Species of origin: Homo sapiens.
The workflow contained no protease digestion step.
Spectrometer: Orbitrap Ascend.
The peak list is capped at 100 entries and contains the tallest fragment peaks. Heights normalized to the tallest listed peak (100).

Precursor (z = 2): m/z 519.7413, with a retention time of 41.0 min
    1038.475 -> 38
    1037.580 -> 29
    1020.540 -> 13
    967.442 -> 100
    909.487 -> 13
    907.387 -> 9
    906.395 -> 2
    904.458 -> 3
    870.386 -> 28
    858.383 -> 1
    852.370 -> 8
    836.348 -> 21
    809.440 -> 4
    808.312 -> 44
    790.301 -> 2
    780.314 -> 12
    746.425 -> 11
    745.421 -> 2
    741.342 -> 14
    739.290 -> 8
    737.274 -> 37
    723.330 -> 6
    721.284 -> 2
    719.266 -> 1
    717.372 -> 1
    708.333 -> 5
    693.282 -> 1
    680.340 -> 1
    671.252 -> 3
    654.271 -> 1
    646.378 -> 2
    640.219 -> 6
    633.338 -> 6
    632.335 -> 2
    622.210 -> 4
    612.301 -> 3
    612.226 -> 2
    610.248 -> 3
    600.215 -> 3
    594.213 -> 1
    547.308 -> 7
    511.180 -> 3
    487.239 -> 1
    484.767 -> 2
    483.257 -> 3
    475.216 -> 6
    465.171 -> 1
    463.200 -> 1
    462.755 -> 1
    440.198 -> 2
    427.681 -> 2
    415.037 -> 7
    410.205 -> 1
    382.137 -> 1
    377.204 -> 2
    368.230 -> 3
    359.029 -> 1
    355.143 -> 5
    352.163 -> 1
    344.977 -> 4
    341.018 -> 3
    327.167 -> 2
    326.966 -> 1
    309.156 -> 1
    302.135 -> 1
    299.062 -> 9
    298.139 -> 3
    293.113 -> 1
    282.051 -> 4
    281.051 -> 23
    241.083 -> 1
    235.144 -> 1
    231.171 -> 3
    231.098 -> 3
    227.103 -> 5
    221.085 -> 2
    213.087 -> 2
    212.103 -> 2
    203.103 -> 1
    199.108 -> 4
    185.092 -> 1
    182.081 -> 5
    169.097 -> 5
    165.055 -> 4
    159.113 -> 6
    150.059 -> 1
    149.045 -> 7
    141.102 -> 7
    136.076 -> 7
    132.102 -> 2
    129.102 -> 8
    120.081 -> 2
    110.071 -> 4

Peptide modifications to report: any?
No modification to report.

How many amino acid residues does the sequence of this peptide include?
Peptide length = 9 residues.

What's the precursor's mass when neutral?
Take the m/z, subtract 1.00728, multiply what remains by 2, and you get 1037.468 Da.

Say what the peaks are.
- 132.102: y1 +L
- 231.171: y2 +V
- 368.230: y3 +H
- 483.257: y4 +D
- 612.301: y5 +E
- 741.342: y6 +E
- 870.386: y7 +E
- 967.442: y8 +P
- 169.097: b2 +AP
- 298.139: b3 +E
- 671.252: b6 +EED
- 808.312: b7 +H
- 907.387: b8 +V
- 723.330: y6-H2O
- 852.370: y7-H2O
- 475.216: y8-H2O++
- 790.301: b7-H2O
- 141.102: a2
- 780.314: a7
- 1038.475: precursor
- 352.163: int. DHV
- 382.137: int. EDH
- 511.180: int. EEDH
- 600.215: int. PEEED
- 737.274: int. PEEEDH
- 110.071: Imm-H

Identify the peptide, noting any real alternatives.
APEEEDHVL (0.99)
Probably mixed in: QTYVGITEK, 2+, precursor 519.78. Ions: y3 377.204, y5 547.308, y6 646.378, y7 809.440